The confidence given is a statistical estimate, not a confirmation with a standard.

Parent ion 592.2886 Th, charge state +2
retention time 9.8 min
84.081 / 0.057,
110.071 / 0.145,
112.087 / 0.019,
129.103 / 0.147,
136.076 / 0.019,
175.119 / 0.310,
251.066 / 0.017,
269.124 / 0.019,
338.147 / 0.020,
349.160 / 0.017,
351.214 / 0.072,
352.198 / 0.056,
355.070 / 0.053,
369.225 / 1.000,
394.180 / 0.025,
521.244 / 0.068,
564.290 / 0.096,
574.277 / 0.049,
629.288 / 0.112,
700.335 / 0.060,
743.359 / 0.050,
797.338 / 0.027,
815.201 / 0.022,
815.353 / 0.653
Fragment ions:
y3+: 369.225
b7+: 815.353
y1+: 175.119
b5+: 629.288
y3-H2O+: 351.214
y3-NH3+: 352.198
b7-H2O+: 797.338
imm(R-NH3): 112.087
b2-NH3+: 269.124
Candidate: ERVEDADPPR, fairly high
Molecular formula: C48H78N16O19
Theoretical neutral mass: 1182.5629 Da
Mass error: -0.2 ppm
Share of listed intensity explained: 73%
Bond coverage: 3 of 9
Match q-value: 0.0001
Source protein: Transglutaminase-like superfamily domain protein (MXAN_5953, Q1CZT3)
Organism: Myxococcus xanthus
Neutral mass: 1182.563 Da
Stretches of unproven order: E1-D5, A6-D7

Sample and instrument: Material from Myxococcus xanthus DK 1622 was analysed. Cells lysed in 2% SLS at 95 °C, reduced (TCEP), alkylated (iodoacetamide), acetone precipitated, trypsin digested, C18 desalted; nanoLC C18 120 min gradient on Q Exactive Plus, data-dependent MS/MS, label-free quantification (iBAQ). Recorded for this sample: strain: DK1622 derivative. Proteolysis: trypsin.